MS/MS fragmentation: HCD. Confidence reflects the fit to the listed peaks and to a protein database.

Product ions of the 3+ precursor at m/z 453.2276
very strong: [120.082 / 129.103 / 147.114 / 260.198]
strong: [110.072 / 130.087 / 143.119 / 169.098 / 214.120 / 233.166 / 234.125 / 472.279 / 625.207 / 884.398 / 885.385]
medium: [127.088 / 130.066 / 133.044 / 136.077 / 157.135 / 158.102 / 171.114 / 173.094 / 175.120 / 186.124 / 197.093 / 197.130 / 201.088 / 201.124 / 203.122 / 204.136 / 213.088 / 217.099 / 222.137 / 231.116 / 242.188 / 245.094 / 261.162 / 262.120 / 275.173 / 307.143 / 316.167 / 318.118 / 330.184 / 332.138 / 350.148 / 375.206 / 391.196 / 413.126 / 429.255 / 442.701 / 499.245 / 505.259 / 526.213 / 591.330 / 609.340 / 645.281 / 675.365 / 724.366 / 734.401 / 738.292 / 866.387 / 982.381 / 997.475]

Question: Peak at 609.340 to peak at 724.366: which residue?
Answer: They sit 115.026 apart, and that matches aspartate (D) (residue mass 115.027).

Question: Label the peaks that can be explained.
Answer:
- 147.11: y1 +K
- 260.20: y2 +I
- 472.28: y4 +PD
- 609.34: y5 +H
- 724.37: y6 +D
- 884.40: y7 +C[+57.0215]
- 442.70: y7^2
- 997.48: y8 +I
- 499.25: y8^2
- 214.12: b2 +VN
- 129.10: y1-H2O
- 130.09: y1-NH3
- 242.19: y2-H2O
- 591.33: y5-H2O
- 866.39: y7-H2O
- 197.09: b2-NH3
- 186.12: a2
- 213.09: int PD
- 233.17: int FI-CO
- 234.13: int NF-CO
- 261.16: int FI
- 262.12: int NF
- 350.15: int DHP
- 375.21: int NFI
- 413.13: int C[+57.0215]DH
- 526.21: int IC[+57.0215]DH
- 110.07: immonium H
- 120.08: immonium F
- 133.04: immonium C(cam)

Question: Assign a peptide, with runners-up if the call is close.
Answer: VNFIC[+57.0215]DHPDIK (0.99)